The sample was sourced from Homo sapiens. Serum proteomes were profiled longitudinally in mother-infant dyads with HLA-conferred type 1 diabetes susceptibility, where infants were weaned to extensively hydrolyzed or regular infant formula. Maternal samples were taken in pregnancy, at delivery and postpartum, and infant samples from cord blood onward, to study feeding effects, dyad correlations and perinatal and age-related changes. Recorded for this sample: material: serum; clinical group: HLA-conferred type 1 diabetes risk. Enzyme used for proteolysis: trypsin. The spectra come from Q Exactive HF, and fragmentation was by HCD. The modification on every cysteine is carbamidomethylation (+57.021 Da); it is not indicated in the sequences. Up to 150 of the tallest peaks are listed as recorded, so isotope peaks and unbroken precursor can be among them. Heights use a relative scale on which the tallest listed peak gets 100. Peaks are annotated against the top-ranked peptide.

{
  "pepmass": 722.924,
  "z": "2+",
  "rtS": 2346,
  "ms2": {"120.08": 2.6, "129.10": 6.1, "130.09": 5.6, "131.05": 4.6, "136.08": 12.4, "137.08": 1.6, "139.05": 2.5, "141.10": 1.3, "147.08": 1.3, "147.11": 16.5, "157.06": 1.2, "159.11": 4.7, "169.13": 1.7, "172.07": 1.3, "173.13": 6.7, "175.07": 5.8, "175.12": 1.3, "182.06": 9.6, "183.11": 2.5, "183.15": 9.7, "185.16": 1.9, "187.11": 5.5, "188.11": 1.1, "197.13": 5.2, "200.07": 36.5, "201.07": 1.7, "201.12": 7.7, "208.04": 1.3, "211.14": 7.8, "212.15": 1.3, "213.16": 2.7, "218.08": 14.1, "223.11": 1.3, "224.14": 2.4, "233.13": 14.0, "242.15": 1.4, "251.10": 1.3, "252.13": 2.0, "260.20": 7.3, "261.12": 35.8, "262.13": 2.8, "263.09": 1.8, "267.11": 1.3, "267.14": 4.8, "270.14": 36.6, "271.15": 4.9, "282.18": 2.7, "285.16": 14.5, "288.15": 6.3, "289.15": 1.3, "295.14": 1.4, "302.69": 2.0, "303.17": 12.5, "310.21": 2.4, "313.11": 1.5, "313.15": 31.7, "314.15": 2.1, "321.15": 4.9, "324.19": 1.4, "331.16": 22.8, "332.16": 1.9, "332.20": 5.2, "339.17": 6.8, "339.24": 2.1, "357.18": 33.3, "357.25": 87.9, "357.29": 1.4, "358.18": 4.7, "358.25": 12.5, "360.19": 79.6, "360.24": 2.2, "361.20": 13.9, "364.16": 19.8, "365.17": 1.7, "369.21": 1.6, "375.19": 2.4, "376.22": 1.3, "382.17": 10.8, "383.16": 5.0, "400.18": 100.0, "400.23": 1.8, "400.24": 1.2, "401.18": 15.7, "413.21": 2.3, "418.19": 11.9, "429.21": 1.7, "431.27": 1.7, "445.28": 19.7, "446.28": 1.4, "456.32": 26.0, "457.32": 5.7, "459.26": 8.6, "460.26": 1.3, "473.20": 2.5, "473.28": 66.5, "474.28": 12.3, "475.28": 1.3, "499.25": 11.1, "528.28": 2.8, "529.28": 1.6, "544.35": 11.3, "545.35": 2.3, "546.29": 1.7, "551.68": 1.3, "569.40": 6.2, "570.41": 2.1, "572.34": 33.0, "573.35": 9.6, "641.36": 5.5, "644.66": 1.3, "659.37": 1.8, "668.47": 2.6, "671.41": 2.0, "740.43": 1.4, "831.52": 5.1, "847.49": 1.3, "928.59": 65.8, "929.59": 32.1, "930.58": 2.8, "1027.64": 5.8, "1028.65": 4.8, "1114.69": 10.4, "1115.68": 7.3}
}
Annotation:
147.11 y1
260.20 y2
357.25 y3
456.32 y4
569.40 y5
668.47 y6
831.52 y7
928.59 y8
1114.69 y10
131.05 b1
218.08 b2
331.16 b3
418.19 b4
129.10 y1-18
130.09 y1-17
339.24 y3-18
200.07 b2-18
313.15 b3-18
400.18 b4-18
499.25 b5-18
303.17 a3
159.11 internal-SV-28
169.13 internal-VP-28
173.13 internal-SL-28
183.11 internal-SL-18
183.15 internal-PL-28
185.16 internal-VI-28
187.11 internal-SV
197.13 internal-VP
201.12 internal-SL
211.14 internal-PL
213.16 internal-VI
233.13 internal-PY-28
261.12 internal-PY
270.14 internal-SLS-18
288.15 internal-SLS
310.21 internal-IVP
360.19 internal-VPY
376.22 internal-YVI
459.26 internal-VPYV
473.28 internal-PYVI
572.34 internal-PYVIV
136.08 immonium Y
137.08 immonium Y+i
188.11 internal-SV+i
201.07 b2-18+i
212.15 internal-PL+i
262.13 internal-PY+i
271.15 internal-SLS-18+i
289.15 internal-SLS+i
314.15 b3-18+i
358.25 y3+i
361.20 internal-VPY+i
401.18 b4-18+i
457.32 y4+i
474.28 internal-PYVI+i
475.28 internal-PYVI+2i
570.41 y5+i
573.35 internal-PYVIV+i
929.59 y8+i
Plausible peptides:
  (+43.01)-SSLSVPYVIVPLK - probable, 90%
PTMs: carbamylation on the N-terminus; Molecular formula: C68H113N15O19; Calculated monoisotopic mass: 1443.8337 Da; Share of listed intensity explained: 79%; Bond coverage: 12 of 12; From protein: Complement C3 (C3, P01024); Residues: 892-904